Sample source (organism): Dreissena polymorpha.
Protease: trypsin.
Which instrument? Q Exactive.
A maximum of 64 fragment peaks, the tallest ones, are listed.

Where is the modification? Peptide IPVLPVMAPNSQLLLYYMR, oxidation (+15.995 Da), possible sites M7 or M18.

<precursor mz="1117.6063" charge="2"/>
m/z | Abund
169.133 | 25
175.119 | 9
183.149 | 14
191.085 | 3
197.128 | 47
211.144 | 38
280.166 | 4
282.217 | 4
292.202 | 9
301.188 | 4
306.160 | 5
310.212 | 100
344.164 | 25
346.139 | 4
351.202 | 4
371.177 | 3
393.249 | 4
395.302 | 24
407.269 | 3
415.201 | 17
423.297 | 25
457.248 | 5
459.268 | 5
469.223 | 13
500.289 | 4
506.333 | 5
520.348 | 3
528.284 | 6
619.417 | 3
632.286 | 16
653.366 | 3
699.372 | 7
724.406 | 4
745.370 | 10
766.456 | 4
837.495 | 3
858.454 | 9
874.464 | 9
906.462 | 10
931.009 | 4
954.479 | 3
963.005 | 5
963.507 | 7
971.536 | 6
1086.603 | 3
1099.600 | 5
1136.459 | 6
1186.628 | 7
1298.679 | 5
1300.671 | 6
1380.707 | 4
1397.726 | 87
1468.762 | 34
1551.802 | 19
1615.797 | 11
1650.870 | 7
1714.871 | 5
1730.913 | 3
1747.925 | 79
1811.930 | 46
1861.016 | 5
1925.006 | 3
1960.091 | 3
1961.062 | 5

M7 accounts for y4 at 632.286, y11 at 1397.726 and y12 at 1468.762, which M18 cannot do. The modification sits at M7, so the peptide is IPVLPVM[Oxidation]APNSQLLLYYMR.

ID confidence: confident
Fragment ions: 310.212 = b3; 1397.726 = y11; 1747.925 = y15-CH4SO; 197.128 = internal PV; 1811.930 = y15; 211.144 = b2; 1468.762 = y12; 169.133 = internal PV-CO; 344.164 = internal PVM[Oxidation]; 423.297 = b4; 395.302 = a4; 1551.802 = y13-CH4SO; 415.201 = internal PVM[Oxidation]A; 632.286 = y4; 183.149 = a2; 469.223 = y3; 1615.797 = y13; 906.462 = y15^2; 745.370 = y5; 858.454 = y6; 175.119 = y1; 874.464 = y15-CH4SO^2; 292.202 = b3-H2O; 963.507 = y16^2 isotope; 1650.870 = y14-CH4SO; 699.372 = y11^2; 1186.628 = y9; 971.536 = y7; 1300.671 = y10; 1861.016 = y16-CH4SO; 1099.600 = y8; 963.005 = y16^2; 457.248 = internal LPVM[Oxidation]; 306.160 = y2; 1714.871 = y14; 506.333 = internal PVLPV; 282.217 = a3; 766.456 = b7; 1380.707 = y11-NH3; 931.009 = y16-CH4SO^2; 837.495 = b8; 653.366 = internal PVLPVM[Oxidation]; 520.348 = b5; 619.417 = b6; 407.269 = internal PVLP; 1925.006 = y16